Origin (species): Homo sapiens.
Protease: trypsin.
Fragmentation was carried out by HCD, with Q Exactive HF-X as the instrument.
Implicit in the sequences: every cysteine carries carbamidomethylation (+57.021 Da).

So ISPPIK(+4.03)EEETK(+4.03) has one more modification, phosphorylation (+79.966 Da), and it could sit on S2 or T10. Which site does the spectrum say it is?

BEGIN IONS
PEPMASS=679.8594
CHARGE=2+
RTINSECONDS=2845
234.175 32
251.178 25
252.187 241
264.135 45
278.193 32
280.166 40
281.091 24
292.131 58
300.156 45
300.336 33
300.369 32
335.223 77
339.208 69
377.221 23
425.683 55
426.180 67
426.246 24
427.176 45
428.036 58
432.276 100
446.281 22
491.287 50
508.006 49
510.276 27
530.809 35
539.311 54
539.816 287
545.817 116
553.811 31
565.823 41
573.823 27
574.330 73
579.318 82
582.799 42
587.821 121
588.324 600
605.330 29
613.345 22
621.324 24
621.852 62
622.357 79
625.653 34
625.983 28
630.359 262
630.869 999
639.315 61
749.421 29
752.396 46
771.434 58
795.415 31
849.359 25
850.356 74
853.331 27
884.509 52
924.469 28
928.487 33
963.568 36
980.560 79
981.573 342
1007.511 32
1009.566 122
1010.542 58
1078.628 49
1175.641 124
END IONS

Answer: S2 (IS(+79.97)PPIK(+4.03)EEETK(+4.03)). Fits S2, not T10: y2 at 252.187, y9++ at 539.816 and y8 at 981.573.

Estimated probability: 99%
Explained peaks:
630.869: parent-H3PO4++
981.573: y8
539.816: y9++
252.187: y2
1009.566: b9-H3PO4
574.330: y10-H3PO4++
639.315: y5
771.434: y6
884.509: y7
491.287: y8++
1078.628: y9
280.166: b3-H3PO4
963.568: y8-H2O
530.809: y9-H2O++
234.175: y2-H2O
510.276: y4
281.091: b2
377.221: b4-H3PO4